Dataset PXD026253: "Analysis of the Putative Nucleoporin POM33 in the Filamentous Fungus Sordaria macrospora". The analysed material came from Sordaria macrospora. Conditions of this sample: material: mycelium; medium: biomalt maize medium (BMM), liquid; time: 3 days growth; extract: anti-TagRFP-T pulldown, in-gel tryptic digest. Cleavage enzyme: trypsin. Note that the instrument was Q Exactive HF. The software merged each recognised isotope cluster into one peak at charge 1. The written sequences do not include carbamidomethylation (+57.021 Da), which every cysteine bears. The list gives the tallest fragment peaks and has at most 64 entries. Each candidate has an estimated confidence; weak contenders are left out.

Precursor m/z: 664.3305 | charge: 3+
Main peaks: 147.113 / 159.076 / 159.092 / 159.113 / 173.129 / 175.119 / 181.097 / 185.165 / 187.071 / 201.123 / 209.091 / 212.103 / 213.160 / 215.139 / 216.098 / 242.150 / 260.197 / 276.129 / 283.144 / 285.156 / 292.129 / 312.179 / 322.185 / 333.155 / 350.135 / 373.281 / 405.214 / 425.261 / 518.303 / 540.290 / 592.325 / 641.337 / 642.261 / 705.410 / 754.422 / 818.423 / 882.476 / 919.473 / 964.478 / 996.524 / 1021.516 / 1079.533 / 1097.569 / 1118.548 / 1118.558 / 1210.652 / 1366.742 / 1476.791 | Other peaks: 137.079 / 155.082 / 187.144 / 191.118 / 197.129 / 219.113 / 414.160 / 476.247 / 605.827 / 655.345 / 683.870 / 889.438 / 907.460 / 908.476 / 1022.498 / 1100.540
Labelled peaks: 159.08 -> a2, 175.12 -> y1, 187.07 -> b2, 285.16 -> internal QGV, 312.18 -> y2, 333.16 -> internal FQG, 350.14 -> b3, 425.26 -> y3, 540.29 -> y4, 605.83 -> y10(2+), 641.34 -> y5, 683.87 -> y12(2+), 754.42 -> y6, 882.48 -> y7, 996.52 -> y8, 1097.57 -> y9, 1210.65 -> y10, 1366.74 -> y12, 1476.79 -> y13-H2O
Likeliest peptide: DAYFQGVLTNQLTDLHR, high, 90%
Mods: none; Elemental formula: C88H135N25O28; Mass error: -10.6 ppm; Explained intensity: 40%; Bonds covered: 13 of 16; Protein match: RING-type E3 ubiquitin transferase (SMACR_02991, A0A8S9A324); Location: 142-158; Protein's organism: Sordaria macrospora; Residues the ladder does not order: D1-A2, F4-Q5, G6-V7